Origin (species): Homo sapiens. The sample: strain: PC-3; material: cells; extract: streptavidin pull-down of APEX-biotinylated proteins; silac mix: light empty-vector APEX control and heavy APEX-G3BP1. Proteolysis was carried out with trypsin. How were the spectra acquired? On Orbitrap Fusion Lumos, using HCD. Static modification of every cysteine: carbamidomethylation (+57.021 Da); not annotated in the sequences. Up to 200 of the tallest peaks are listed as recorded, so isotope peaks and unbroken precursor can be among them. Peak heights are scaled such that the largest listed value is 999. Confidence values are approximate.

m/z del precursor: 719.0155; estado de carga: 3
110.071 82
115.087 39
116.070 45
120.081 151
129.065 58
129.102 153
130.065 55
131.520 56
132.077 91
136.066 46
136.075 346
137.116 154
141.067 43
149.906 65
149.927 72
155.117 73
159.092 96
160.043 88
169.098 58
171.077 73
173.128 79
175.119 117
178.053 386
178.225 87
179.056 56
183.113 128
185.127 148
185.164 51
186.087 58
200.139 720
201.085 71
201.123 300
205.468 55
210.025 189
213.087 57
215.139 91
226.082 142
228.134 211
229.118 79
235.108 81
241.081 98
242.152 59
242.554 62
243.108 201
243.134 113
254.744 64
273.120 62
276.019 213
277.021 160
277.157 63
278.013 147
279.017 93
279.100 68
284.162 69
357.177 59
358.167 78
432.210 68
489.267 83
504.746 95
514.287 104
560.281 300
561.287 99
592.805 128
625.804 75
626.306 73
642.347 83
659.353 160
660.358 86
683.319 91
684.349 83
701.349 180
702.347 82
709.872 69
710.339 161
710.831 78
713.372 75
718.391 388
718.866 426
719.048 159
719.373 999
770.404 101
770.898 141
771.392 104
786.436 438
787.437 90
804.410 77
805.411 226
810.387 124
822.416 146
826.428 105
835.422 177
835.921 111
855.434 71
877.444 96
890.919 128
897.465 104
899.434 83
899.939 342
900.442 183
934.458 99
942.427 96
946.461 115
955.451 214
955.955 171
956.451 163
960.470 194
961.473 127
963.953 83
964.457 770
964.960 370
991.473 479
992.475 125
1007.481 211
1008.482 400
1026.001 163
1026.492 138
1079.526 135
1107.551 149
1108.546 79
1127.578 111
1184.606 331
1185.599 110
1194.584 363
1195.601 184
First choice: NLEEEENLGK(+8)GEYQESLR(+10) (99%)
Share of listed intensity explained: 33%
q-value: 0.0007
Peak annotations:
- y1, 185.127
- y4, 514.287
- y5, 642.347
- y6, 805.411
- y7, 934.458
- y8, 991.473
- y9, 1127.578
- y10, 1184.606
- y10++, 592.805
- y13++, 770.898
- y14++, 835.422
- y15++, 899.939
- y16++, 964.457
- b2, 228.134
- b3, 357.177
- y15-H2O++, 890.919
- y16-H2O++, 955.451
- a2, 200.139
- imm(Y), 136.075
- y13++ 13C, 771.392
- y14++ 13C, 835.921
- y15++ 13C, 900.442
- y16-H2O++ 13C, 955.955
- y16-H2O++ 13C2, 956.451
- y16++ 13C, 964.960
- y8 13C, 992.475
- y10 13C, 1185.599